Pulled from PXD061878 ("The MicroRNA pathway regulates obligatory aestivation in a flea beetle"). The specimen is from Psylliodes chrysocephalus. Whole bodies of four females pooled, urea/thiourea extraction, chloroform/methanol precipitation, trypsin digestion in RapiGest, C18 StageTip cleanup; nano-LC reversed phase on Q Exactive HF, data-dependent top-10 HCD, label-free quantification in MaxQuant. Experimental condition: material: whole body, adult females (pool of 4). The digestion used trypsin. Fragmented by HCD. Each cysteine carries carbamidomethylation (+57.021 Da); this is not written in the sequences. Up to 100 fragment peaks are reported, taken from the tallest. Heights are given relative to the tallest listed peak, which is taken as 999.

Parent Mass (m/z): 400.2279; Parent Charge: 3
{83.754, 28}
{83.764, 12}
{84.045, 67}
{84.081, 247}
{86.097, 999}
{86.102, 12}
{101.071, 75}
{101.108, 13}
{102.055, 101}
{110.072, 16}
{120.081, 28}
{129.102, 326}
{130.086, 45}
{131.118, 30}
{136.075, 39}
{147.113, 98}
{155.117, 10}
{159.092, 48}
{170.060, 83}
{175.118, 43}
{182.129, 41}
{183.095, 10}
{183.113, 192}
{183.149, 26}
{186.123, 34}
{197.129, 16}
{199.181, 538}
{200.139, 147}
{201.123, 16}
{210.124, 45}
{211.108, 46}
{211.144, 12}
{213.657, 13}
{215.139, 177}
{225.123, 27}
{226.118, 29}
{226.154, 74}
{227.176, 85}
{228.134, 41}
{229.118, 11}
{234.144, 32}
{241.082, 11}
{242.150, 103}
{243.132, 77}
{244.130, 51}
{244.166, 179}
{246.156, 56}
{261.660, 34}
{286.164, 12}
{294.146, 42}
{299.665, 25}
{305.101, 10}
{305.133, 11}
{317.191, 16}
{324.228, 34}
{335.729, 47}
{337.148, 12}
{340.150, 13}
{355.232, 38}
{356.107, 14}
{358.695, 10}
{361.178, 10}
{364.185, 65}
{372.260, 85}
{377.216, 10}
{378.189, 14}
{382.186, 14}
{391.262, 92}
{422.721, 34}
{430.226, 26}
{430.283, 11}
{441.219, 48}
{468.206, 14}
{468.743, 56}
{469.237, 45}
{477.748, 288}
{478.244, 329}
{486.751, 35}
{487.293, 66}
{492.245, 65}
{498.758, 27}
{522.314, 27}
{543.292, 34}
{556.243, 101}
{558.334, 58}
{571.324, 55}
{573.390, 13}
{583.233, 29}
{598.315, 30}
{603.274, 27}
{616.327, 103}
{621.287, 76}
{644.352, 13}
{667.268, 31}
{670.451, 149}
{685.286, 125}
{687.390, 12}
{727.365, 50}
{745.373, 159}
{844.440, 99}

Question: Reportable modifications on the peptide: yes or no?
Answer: Nope.

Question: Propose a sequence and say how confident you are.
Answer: LIQVEEDKPK
ID confidence: very high, 99%

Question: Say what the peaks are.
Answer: immonium E-H2O = 84.045, immonium K-NH3 = 84.081, immonium L/I = 86.097, immonium Q = 101.071, immonium K = 101.108, immonium E = 102.055, y1-H2O = 129.102, y1-NH3 = 130.086, y1 = 147.113, a2 = 199.181, QV-CO internal = 200.139, VE-CO internal = 201.123, VE-H2O internal = 211.108, y2-H2O = 226.154, b2 = 227.176, QV internal = 228.134, VE internal = 229.118, IQ internal = 242.150, DK internal = 244.130, y2 = 244.166, y5-H2O++ = 299.665, b3 = 355.232, y6-H2O++ = 364.185, y3 = 372.260, y7++ = 422.721, y8-H2O++ = 477.748, y8-NH3++ = 478.244, y8++ = 486.751, y4 = 487.293, y9++ = 543.292, y5-H2O = 598.315, y5 = 616.327, y6-H2O = 727.365, y6 = 745.373, y7 = 844.440

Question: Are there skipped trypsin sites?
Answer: Missed cleavages: none.